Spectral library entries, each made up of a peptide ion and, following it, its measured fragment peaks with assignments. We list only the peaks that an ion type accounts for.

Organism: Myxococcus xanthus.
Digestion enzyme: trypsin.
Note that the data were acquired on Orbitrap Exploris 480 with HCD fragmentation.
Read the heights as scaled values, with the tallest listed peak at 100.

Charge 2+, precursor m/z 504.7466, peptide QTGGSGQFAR
#1 Mz=381.192; relInt=10; annotation=y8-H2O 2+
#2 Mz=390.197; relInt=39; annotation=y8 2+
#3 Mz=393.224; relInt=18; annotation=y3
#4 Mz=432.208; relInt=20; annotation=y9-NH3 2+
#5 Mz=495.739; relInt=100; annotation=precursor-H2O 2+
#6 Mz=578.301; relInt=40; annotation=y5
#7 Mz=665.340; relInt=23; annotation=y6
#8 Mz=722.365; relInt=13; annotation=y7
#9 Mz=779.379; relInt=83; annotation=y8
#10 Mz=862.434; relInt=17; annotation=y9-H2O
#11 Mz=880.433; relInt=18; annotation=y9
Probability: 99%

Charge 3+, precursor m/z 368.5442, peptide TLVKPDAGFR
#1 Mz=322.187; relInt=4; annotation=y2
#2 Mz=331.666; relInt=21; annotation=y6 2+
#3 Mz=362.183; relInt=5; annotation=y3-NH3
#4 Mz=379.209; relInt=8; annotation=y3
#5 Mz=387.204; relInt=5; annotation=y7-NH3 2+
#6 Mz=395.714; relInt=19; annotation=y7 2+
#7 Mz=445.249; relInt=30; annotation=y8 2+
#8 Mz=450.245; relInt=35; annotation=y4
#9 Mz=501.791; relInt=18; annotation=y9 2+
#10 Mz=565.269; relInt=9; annotation=y5
#11 Mz=662.326; relInt=100; annotation=y6
#12 Mz=790.421; relInt=5; annotation=y7
Probability: 99%

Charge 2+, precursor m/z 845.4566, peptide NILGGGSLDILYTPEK
#1 Mz=341.219; relInt=60; annotation=b3
#2 Mz=373.209; relInt=100; annotation=y3
#3 Mz=474.257; relInt=77; annotation=y4
#4 Mz=637.320; relInt=38; annotation=y5
#5 Mz=732.396; relInt=38; annotation=y6-H2O
#6 Mz=750.395; relInt=48; annotation=y6
#7 Mz=863.485; relInt=31; annotation=y7
#8 Mz=978.502; relInt=39; annotation=y8
#9 Mz=979.511; relInt=43; annotation=y8 M+1
#10 Mz=1091.580; relInt=32; annotation=y9
#11 Mz=1349.685; relInt=75; annotation=y13
#12 Mz=1462.796; relInt=37; annotation=y14
Probability: 99%

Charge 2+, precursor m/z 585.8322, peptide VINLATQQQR
#1 Mz=299.171; relInt=8; annotation=internal NLA
#2 Mz=327.203; relInt=70; annotation=b3
#3 Mz=431.235; relInt=10; annotation=y3
#4 Mz=440.288; relInt=7; annotation=b4
#5 Mz=559.297; relInt=14; annotation=y4
#6 Mz=577.315; relInt=13; annotation=precursor-NH3 2+
#7 Mz=660.342; relInt=61; annotation=y5
#8 Mz=713.372; relInt=6; annotation=y6-H2O
#9 Mz=714.358; relInt=7; annotation=y6-NH3
#10 Mz=731.379; relInt=96; annotation=y6
#11 Mz=844.464; relInt=36; annotation=y7
#12 Mz=941.484; relInt=11; annotation=y8-NH3
#13 Mz=958.506; relInt=100; annotation=y8
Probability: 99%